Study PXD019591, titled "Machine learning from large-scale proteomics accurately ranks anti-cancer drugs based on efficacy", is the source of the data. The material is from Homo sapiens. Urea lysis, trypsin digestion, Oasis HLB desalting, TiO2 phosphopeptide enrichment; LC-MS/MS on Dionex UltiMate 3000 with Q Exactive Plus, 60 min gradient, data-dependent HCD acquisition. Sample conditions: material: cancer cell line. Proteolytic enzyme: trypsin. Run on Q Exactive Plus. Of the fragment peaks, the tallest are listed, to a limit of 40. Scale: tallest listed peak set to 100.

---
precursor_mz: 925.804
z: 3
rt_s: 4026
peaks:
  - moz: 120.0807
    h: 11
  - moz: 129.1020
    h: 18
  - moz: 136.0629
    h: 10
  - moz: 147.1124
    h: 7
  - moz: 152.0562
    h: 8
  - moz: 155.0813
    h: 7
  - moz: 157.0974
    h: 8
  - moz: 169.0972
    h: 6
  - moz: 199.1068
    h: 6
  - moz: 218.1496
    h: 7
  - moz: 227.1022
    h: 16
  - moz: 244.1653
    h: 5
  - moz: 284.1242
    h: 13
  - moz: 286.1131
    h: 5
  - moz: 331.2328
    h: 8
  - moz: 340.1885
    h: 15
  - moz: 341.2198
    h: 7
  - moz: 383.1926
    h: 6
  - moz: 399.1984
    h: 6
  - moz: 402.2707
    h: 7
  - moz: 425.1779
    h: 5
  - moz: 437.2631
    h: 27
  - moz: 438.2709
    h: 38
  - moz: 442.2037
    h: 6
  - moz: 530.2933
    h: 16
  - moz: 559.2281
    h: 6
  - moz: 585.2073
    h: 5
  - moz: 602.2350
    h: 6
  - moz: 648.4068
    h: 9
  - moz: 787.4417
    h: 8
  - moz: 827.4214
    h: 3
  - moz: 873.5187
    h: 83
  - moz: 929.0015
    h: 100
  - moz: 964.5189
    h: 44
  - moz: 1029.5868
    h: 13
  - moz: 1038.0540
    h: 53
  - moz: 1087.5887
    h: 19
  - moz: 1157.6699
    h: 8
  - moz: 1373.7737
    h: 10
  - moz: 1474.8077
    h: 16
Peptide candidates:
  [+43.0058]-LGNNC[+57.0215]VFAPADVTSEKDVQTALALAK	possible, 60%
What each peak is: 120.0807 = immonium F, 129.1020 = a1, 147.1124 = y1, 157.0974 = b1, 169.0972 = internal AP, 218.1496 = y2, 284.1242 = internal PAD, 286.1131 = internal GNN, 331.2328 = y3, 383.1926 = internal PADV, 402.2707 = y4, 425.1779 = b4-17, 442.2037 = b4, 585.2073 = b5-17, 602.2350 = b5, 787.4417 = y15^2, 929.0015 = y18^2, 964.5189 = y19^2, 1029.5868 = y10, 1038.0540 = y20^2, 1087.5887 = y21^2, 1373.7737 = y13, 1474.8077 = y14